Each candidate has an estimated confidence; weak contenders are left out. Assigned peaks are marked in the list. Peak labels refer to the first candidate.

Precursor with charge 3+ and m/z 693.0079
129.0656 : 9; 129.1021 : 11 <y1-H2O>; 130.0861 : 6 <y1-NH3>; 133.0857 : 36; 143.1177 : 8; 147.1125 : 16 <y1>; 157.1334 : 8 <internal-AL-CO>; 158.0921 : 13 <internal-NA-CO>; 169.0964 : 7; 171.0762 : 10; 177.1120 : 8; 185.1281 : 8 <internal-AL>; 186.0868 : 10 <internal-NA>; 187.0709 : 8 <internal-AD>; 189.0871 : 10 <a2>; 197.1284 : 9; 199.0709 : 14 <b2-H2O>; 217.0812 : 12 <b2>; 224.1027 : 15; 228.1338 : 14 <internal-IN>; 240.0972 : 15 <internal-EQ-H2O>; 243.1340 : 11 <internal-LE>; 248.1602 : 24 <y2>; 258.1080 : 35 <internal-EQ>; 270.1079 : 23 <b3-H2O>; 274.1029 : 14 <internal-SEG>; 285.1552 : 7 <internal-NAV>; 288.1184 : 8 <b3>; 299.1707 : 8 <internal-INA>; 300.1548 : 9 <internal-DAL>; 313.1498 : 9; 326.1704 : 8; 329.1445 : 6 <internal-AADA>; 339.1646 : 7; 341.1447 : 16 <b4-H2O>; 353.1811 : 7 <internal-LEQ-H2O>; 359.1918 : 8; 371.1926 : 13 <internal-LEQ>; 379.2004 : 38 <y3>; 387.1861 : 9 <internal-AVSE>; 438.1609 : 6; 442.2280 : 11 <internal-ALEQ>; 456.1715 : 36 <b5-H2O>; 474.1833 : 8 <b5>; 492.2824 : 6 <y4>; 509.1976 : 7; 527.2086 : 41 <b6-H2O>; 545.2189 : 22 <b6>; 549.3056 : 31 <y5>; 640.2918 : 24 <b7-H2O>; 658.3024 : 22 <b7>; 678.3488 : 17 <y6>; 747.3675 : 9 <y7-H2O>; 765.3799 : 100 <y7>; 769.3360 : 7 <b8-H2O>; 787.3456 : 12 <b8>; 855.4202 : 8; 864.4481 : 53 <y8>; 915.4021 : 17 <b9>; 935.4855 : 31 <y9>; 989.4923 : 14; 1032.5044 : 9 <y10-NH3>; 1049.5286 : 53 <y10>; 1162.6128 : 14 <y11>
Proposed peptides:
* ESAADALEQINAVSEGIMTK | 99%
Elemental formula: C86H145N23O34S; Theoretical neutral mass: 2076.0045 Da; Mass error: -1.3 ppm; Backbone bonds with an ion: 17 of 19; Observed mass: 2076.002 Da; Residues the ladder does not order: E1-S2, A4-D5

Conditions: The sample was sourced from Marchantia polymorpha. Digestion: trypsin. How were the spectra acquired? On Orbitrap Exploris 480, using HCD.